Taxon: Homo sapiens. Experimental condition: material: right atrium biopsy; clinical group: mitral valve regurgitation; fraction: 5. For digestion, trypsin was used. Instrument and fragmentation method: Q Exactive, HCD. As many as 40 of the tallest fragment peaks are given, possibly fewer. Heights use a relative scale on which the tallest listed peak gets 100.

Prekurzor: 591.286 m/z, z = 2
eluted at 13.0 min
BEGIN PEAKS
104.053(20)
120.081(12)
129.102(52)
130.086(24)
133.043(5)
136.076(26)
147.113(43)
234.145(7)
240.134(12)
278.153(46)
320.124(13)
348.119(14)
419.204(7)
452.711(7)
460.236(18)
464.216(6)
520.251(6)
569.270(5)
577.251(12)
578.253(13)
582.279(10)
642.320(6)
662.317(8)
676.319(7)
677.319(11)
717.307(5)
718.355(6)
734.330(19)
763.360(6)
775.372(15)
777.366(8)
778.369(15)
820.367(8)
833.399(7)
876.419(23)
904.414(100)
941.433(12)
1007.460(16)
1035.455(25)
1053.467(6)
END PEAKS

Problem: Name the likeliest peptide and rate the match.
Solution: FDRTPTGEMK (0.99)

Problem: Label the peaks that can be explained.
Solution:
M immonium	104.053
F immonium	120.081
y1-H2O	129.102
y1-NH3	130.086
y1	147.113
y2	278.153
b3	419.204
b8++	452.711
y8++	460.236
y4	464.216
b4	520.251
p-H2O++	582.279
y6	662.317
b6	718.355
y7	763.360
b7	775.372
a8	876.419
b8	904.414
a9	1007.460
b9	1035.455

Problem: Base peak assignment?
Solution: m/z 904.414, ion b8, the first 8 residues (FDRTPTGE), charge 1+.

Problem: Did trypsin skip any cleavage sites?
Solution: 1 left uncut: after R3.